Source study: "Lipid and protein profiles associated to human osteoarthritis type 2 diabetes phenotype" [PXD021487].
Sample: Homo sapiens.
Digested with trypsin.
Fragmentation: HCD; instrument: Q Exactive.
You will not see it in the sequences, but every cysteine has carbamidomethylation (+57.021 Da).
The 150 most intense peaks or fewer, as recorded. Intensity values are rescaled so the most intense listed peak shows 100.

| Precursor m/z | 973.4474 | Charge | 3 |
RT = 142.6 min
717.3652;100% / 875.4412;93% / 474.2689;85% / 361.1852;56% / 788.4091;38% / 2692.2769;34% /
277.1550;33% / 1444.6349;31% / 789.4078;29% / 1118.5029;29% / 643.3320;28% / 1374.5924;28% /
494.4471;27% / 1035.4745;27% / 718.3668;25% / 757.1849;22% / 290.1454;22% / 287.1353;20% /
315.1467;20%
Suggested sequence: LATTGQLYLAWQAGM(ox)DM(ox)CSAGWLADR
Probability: 90%
PTMs: oxidation on M15 and oxidation on M17; Molecular formula: C126H192N34O40S3; Intensity explained: 77%; Bonds covered: 7 of 25; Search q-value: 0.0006; Observed mass: 2917.320 Da; Residues the ladder does not order: L1-M17, G21-W22, D25-R26
Fragment assignments:
y2 290.1454
y3 361.1852
y4 474.2689
y6 717.3652
y7 788.4091
y8 875.4412
y9 1035.4745
y10-CH4SO 1118.5029
int. LY 277.1550
int. TGQ 287.1353
int. WQ 315.1467
y6 isotope 718.3668
y7 isotope 789.4078